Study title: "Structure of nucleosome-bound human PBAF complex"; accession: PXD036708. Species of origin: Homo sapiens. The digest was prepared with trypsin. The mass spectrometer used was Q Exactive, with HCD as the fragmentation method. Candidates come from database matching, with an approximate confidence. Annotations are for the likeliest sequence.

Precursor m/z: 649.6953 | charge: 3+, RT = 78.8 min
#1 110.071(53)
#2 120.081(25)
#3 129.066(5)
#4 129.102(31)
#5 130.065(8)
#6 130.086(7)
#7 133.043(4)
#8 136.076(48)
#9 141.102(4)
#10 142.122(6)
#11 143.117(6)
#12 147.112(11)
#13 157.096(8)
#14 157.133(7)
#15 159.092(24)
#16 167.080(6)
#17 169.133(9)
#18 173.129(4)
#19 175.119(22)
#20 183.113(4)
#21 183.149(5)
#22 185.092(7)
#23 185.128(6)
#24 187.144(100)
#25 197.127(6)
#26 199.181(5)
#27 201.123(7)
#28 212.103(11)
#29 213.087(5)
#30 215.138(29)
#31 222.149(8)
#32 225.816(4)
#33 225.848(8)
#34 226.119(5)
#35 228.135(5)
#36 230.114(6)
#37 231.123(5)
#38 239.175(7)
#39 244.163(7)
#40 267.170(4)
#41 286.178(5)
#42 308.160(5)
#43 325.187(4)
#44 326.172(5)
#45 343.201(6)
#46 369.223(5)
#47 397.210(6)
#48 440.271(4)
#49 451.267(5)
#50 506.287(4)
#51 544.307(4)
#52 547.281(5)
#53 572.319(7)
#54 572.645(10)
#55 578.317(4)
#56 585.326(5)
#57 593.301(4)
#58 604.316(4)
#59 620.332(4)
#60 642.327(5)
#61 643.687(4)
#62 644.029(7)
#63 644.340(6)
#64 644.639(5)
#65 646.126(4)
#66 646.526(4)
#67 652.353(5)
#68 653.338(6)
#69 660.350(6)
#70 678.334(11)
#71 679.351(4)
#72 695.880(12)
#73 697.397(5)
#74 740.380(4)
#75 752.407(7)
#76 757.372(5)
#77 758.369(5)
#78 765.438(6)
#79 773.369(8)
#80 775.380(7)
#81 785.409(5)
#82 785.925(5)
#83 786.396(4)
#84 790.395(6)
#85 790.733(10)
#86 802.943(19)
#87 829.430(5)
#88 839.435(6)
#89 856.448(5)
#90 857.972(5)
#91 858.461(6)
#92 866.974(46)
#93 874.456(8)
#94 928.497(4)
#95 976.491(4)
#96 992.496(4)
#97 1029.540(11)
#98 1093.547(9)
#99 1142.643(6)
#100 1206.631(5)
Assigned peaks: 187.144 a2, 110.071 immonium H, 136.076 immonium Y, 866.974 y14²⁺, 215.138 b2, 175.119 y1, 802.943 y13²⁺, 695.880 y11²⁺, 212.103 internal QT-H2O, 1029.540 y8-CH4SO, 1093.547 y8, 157.133 internal IA-CO, 644.029 prec-NH3³⁺, 343.201 b3, 765.438 y6-CH4SO, 858.461 y14-NH3²⁺, 230.114 internal QT, 185.128 internal IA, 660.350 y10²⁺, 197.127 b2-H2O, 829.430 y6, 652.353 y5-CH4SO, 326.172 b3-NH3, 1206.631 y9, 857.972 y14-H2O²⁺, 547.281 y8²⁺, 578.317 y14³⁺, 928.497 y7-CH4SO, 992.496 y7, 440.271 y3, 643.687 prec-H2O³⁺, 325.187 b3-H2O
Putative peptide: TIQTIALITYLM(+15.99)EHKR, probability 99%
Calculated monoisotopic mass: 1946.0659 Da
Share of listed intensity explained: 51%
Cleavages seen: 10 of 15
Order not fixed by the main ion series: T1-I2, T4-I5, L11-E13, H14-K15